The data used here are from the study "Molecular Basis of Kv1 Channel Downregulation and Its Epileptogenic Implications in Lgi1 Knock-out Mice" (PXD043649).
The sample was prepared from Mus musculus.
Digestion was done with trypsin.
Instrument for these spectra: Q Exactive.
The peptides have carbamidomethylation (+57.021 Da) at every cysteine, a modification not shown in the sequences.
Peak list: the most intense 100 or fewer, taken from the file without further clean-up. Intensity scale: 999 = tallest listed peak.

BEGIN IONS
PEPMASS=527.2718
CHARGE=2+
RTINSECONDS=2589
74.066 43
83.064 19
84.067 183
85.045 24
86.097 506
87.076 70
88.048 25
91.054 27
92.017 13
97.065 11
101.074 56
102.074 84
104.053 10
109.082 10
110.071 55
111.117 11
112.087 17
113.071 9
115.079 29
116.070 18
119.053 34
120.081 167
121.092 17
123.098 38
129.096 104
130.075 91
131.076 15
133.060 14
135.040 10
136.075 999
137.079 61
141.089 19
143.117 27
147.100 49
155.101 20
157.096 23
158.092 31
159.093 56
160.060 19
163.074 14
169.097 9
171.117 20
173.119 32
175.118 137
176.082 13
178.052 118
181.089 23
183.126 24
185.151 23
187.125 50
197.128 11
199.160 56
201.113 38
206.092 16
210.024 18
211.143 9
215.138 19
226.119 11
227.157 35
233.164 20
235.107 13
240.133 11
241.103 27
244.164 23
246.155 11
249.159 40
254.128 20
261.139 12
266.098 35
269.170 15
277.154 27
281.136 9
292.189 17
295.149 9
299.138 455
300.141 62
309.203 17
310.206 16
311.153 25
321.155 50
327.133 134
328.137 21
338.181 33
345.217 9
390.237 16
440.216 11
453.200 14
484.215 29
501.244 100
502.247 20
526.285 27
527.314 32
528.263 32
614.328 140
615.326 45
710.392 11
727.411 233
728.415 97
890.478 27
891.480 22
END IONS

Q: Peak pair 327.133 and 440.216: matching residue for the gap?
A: A residue mass of 113.084, that of leucine or isoleucine (L/I), matches the observed gap of 113.083.

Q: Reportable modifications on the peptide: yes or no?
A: No modification to report.

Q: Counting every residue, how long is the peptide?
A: It has 7 residues.

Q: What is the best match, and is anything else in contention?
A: YYLLYYR
Est. probability: 99%

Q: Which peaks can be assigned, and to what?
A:
m/z 86.097: imm(L/I)
m/z 112.087: imm(R-NH3)
m/z 136.075: imm(Y)
m/z 137.079: imm(Y) M+1
m/z 158.092: y1-NH3
m/z 175.118: y1
m/z 249.159: internal YL-CO
m/z 277.154: internal YL
m/z 299.138: a2
m/z 300.141: a2 M+1
m/z 321.155: y2-NH3
m/z 327.133: b2
m/z 328.137: b2 M+1
m/z 338.181: y2
m/z 390.237: internal YLL
m/z 440.216: b3
m/z 484.215: y3-NH3
m/z 501.244: y3
m/z 502.247: y3 M+1
m/z 614.328: y4
m/z 615.326: y4 M+1
m/z 727.411: y5
m/z 728.415: y5 M+1
m/z 890.478: y6
m/z 891.480: y6 M+1

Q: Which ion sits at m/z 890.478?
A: It is y6 at m/z 890.478: the last 6 residues (YLLYYR), charge 1+.

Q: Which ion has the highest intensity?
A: Ion: imm(Y). m/z: 136.075. Corresponds to the immonium ion of tyrosine.

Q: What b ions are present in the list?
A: b2 and b3.

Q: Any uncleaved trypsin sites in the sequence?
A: It has none.